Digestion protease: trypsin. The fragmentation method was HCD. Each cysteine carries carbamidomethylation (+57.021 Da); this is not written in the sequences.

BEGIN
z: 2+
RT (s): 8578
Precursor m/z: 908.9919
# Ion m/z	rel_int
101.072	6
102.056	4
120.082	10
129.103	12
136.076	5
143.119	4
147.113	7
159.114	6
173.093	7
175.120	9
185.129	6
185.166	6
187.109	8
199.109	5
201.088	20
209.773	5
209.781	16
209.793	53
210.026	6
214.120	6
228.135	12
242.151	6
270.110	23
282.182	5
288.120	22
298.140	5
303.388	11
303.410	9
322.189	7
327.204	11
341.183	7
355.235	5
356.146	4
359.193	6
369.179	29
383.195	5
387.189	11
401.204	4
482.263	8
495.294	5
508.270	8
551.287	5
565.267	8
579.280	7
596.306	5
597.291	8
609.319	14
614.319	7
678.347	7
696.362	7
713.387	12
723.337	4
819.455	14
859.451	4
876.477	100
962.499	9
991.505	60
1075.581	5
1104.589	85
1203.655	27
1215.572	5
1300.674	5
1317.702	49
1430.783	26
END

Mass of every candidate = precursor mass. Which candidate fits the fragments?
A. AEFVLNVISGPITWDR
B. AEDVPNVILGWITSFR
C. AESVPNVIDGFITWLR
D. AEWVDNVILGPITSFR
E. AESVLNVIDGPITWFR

Option: E; peptide: AESVLNVIDGPITWFR. Matched b and y fragment ions: 2 for A, 3 for B, 5 for C, 4 for D and 16 for E.

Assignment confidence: near certain
Assignments:
* 102.056 = immonium E
* 120.082 = immonium F
* 159.114 = internal SV-CO
* 173.093 = a2
* 175.120 = y1
* 187.109 = internal SV
* 201.088 = b2
* 214.120 = internal NV
* 228.135 = internal LN
* 270.110 = b3-H2O
* 288.120 = b3
* 322.189 = y2
* 327.204 = internal VLN
* 359.193 = a4
* 369.179 = b4-H2O
* 383.195 = internal IDGP
* 387.189 = b4
* 482.263 = b5-H2O
* 508.270 = y3
* 596.306 = b6-H2O
* 597.291 = b6-NH3
* 609.319 = y4
* 614.319 = b6
* 696.362 = b7-NH3
* 713.387 = b7
* 819.455 = y6
* 859.451 = y7-NH3
* 876.477 = y7
* 991.505 = y8
* 1104.589 = y9
* 1203.655 = y10
* 1300.674 = y11-NH3
* 1317.702 = y11
* 1430.783 = y12